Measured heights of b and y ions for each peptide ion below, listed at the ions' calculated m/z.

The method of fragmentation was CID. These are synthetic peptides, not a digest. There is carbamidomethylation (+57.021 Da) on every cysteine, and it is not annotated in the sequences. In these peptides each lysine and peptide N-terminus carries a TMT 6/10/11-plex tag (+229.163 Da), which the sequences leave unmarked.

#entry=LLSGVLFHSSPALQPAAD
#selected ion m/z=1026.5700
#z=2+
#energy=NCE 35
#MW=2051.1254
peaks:
- 343.254 (1.0) <b1>
- 373.172 (4.0) <y4>
- 456.338 (4.0) <b2>
- 501.230 (4.0) <y5>
- 543.370 (1.0) <b3>
- 547.267 (1.0) <y11++>
- 592.355 (2.0) <b9++>
- 600.392 (2.0) <b4>
- 635.871 (6.0) <b10++>
- 677.344 (1.0) <y13++>
- 684.398 (3.0) <b11++>
- 685.352 (1.0) <y7>
- 699.460 (5.0) <b5>
- 719.916 (16.0) <b12++>
- 726.878 (1.0) <y14++>
- 755.388 (1.0) <y15++>
- 776.458 (17.0) <b13++>
- 782.404 (15.0) <y8>
- 798.904 (4.0) <y16++>
- 812.544 (10.0) <b6>
- 840.488 (100.0) <b14++>
- 855.446 (4.0) <y17++>
- 869.436 (6.0) <y9>
- 889.014 (6.0) <b15++>
- 924.533 (18.0) <b16++>
- 956.468 (7.0) <y10>
- 959.613 (57.0) <b7>
- 1093.527 (7.0) <y11>
- 1096.672 (12.0) <b8>
- 1183.704 (6.0) <b9>
- 1240.596 (3.0) <y12>
- 1270.736 (12.0) <b10>
- 1353.680 (3.0) <y13>
- 1367.788 (1.0) <b11>
- 1438.826 (2.0) <b12>
- 1452.748 (3.0) <y14>
- 1509.770 (2.0) <y15>
- 1551.910 (6.0) <b13>
- 1596.802 (2.0) <y16>
- 1679.968 (12.0) <b14>
- 1709.886 (3.0) <y17>

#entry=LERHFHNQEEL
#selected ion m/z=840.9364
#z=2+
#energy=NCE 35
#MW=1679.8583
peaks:
- 343.254 (3.0) <b1>
- 472.297 (9.0) <b2>
- 518.246 (2.0) <y4>
- 525.296 (13.0) <b6++>
- 527.241 (2.0) <y8++>
- 582.317 (19.0) <b7++>
- 628.398 (12.0) <b3>
- 632.289 (12.0) <y5>
- 646.346 (33.0) <b8++>
- 669.813 (2.0) <y10++>
- 710.868 (44.0) <b9++>
- 765.457 (11.0) <b4>
- 769.348 (21.0) <y6>
- 775.389 (100.0) <b10++>
- 912.525 (18.0) <b5>
- 916.416 (8.0) <y7>
- 1049.584 (13.0) <b6>
- 1053.475 (7.0) <y8>
- 1163.627 (8.0) <b7>
- 1209.576 (14.0) <y9>
- 1338.619 (3.0) <y10>

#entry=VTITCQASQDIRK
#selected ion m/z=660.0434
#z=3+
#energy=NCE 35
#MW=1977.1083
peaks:
- 266.692 (2.0) <y2++>
- 323.234 (100.0) <y3++>
- 329.239 (18.0) <b1>
- 376.276 (30.0) <y1>
- 380.748 (2.0) <y4++>
- 430.286 (12.0) <b2>
- 444.777 (4.0) <y5++>
- 488.293 (12.0) <y6++>
- 523.811 (10.0) <y7++>
- 532.377 (4.0) <y2>
- 543.370 (16.0) <b3>
- 587.841 (8.0) <y8++>
- 644.418 (32.0) <b4>
- 645.461 (74.0) <y3>
- 718.380 (22.0) <y10++>
- 760.488 (4.0) <y4>
- 774.922 (20.0) <y11++>
- 801.927 (4.0) <b12++>
- 804.449 (6.0) <b5>
- 825.446 (36.0) <y12++>
- 888.546 (2.0) <y5>
- 932.507 (6.0) <b6>
- 975.578 (4.0) <y6>
- 1003.544 (8.0) <b7>
- 1046.616 (2.0) <y7>
- 1090.576 (4.0) <b8>
- 1333.662 (34.0) <b10>
- 1334.705 (22.0) <y9>

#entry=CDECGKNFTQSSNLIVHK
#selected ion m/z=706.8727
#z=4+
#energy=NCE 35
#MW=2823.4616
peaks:
- 257.171 (13.0) <y2++>
- 306.705 (10.0) <y3++>
- 363.247 (5.0) <y4++>
- 376.276 (38.0) <y1>
- 418.917 (1.0) <y9+++>
- 419.789 (2.0) <y5++>
- 501.622 (2.0) <y11+++>
- 505.228 (11.0) <b2>
- 513.335 (78.0) <y2>
- 520.327 (2.0) <y7++>
- 539.637 (1.0) <y12+++>
- 563.843 (3.0) <y8++>
- 604.794 (17.0) <b6++>
- 612.403 (74.0) <y3>
- 627.872 (2.0) <y9++>
- 634.270 (8.0) <b3>
- 658.723 (4.0) <y13+++>
- 661.815 (24.0) <b7++>
- 677.730 (5.0) <y14+++>
- 678.396 (10.0) <y10++>
- 725.487 (24.0) <y4>
- 731.073 (5.0) <y15+++>
- 735.349 (39.0) <b8++>
- 751.930 (3.0) <y11++>
- 774.088 (12.0) <y16+++>
- 785.873 (30.0) <b9++>
- 794.301 (5.0) <b4>
- 812.430 (3.0) <y17+++>
- 817.072 (19.0) <b17+++>
- 838.571 (5.0) <y5>
- 849.903 (47.0) <b10++>
- 851.323 (15.0) <b5>
- 893.419 (14.0) <b11++>
- 936.935 (8.0) <b12++>
- 952.614 (3.0) <y6>
- 993.956 (98.0) <b13++>
- 1039.646 (2.0) <y7>
- 1050.498 (100.0) <b14++>
- 1107.040 (51.0) <b15++>
- 1126.678 (2.0) <y8>
- 1156.574 (29.0) <b16++>
- 1254.737 (1.0) <y9>

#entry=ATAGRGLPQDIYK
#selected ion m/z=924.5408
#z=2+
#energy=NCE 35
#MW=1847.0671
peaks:
- 301.207 (2.0) <b1>
- 376.276 (17.0) <y1>
- 402.255 (3.0) <b2>
- 473.292 (4.0) <b3>
- 530.314 (2.0) <b4>
- 539.339 (19.0) <y2>
- 541.319 (1.0) <b9++>
- 598.833 (26.0) <b10++>
- 652.423 (78.0) <y3>
- 655.375 (4.0) <b11++>
- 659.888 (1.0) <y9++>
- 686.415 (9.0) <b5>
- 688.398 (15.0) <y10++>
- 723.917 (5.0) <y11++>
- 736.907 (8.0) <b12++>
- 743.436 (14.0) <b6>
- 767.450 (7.0) <y4>
- 774.441 (4.0) <y12++>
- 856.520 (17.0) <b7>
- 895.509 (6.0) <y5>
- 992.561 (35.0) <y6>
- 1081.632 (4.0) <b9>
- 1105.646 (4.0) <y7>
- 1162.667 (15.0) <y8>
- 1196.658 (100.0) <b10>
- 1309.743 (7.0) <b11>
- 1375.790 (10.0) <y10>
- 1446.827 (1.0) <y11>
- 1472.806 (9.0) <b12>
- 1547.874 (2.0) <y12>

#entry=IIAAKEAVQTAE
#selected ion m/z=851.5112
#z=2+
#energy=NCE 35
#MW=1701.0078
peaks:
- 343.254 (18.0) <b1>
- 448.204 (4.0) <y4>
- 456.338 (14.0) <b2>
- 527.375 (14.0) <b3>
- 542.860 (28.0) <b6++>
- 547.272 (1.0) <y5>
- 578.379 (55.0) <b7++>
- 588.327 (2.0) <y9++>
- 598.413 (9.0) <b4>
- 618.309 (3.0) <y6>
- 623.846 (6.0) <y10++>
- 627.913 (67.0) <b8++>
- 680.388 (2.0) <y11++>
- 691.942 (100.0) <b9++>
- 742.466 (73.0) <b10++>
- 747.352 (1.0) <y7>
- 777.985 (56.0) <b11++>
- 955.670 (8.0) <b5>
- 1084.713 (7.0) <b6>
- 1104.610 (9.0) <y8>
- 1155.750 (7.0) <b7>
- 1175.647 (14.0) <y9>
- 1246.684 (16.0) <y10>
- 1254.819 (24.0) <b8>
- 1359.768 (15.0) <y11>
- 1382.877 (3.0) <b9>

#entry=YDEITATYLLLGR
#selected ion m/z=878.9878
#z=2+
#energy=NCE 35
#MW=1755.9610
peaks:
- 345.224 (17.9) <y3>
- 393.234 (28.6) <b1>
- 453.774 (10.7) <y8++>
- 458.309 (17.9) <y4>
- 504.298 (39.3) <y9++>
- 508.260 (100.0) <b2>
- 560.840 (21.4) <y10++>
- 571.393 (14.3) <y5>
- 637.303 (85.7) <b3>
- 682.875 (14.3) <y12++>
- 734.456 (25.0) <y6>
- 750.387 (46.4) <b4>
- 835.504 (57.1) <y7>
- 851.435 (75.0) <b5>
- 906.541 (32.2) <y8>
- 922.472 (28.6) <b6>
- 1007.588 (64.3) <y9>
- 1023.520 (32.2) <b7>
- 1120.672 (67.9) <y10>
- 1186.583 (21.4) <b8>
- 1249.715 (92.9) <y11>
- 1299.667 (14.3) <b9>
- 1364.742 (32.2) <y12>
- 1412.751 (32.2) <b10>
- 1525.835 (3.6) <b11>
- 1582.857 (7.1) <b12>

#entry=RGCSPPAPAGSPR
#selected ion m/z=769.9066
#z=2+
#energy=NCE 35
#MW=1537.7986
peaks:
- 272.172 (7.0) <y2>
- 359.204 (2.0) <y3>
- 376.706 (3.0) <y8++>
- 386.271 (15.0) <b1>
- 416.225 (4.0) <y4>
- 425.233 (2.0) <y9++>
- 443.293 (4.0) <b2>
- 478.253 (6.0) <b7++>
- 487.262 (2.0) <y5>
- 526.779 (3.0) <b8++>
- 548.764 (3.0) <y11++>
- 562.298 (7.0) <b9++>
- 577.275 (2.0) <y12++>
- 584.315 (20.0) <y6>
- 590.808 (10.0) <b10++>
- 603.323 (4.0) <b3>
- 634.324 (21.0) <b11++>
- 655.352 (12.0) <y7>
- 682.851 (23.0) <b12++>
- 690.355 (26.0) <b4>
- 752.405 (100.0) <y8>
- 787.408 (1.0) <b5>
- 849.458 (61.0) <y9>
- 884.461 (3.0) <b6>
- 936.490 (13.0) <y10>
- 955.498 (32.0) <b7>
- 1096.520 (6.0) <y11>
- 1123.588 (8.0) <b9>
- 1153.542 (57.0) <y12>
- 1180.609 (8.0) <b10>
- 1267.641 (17.0) <b11>
- 1364.694 (11.0) <b12>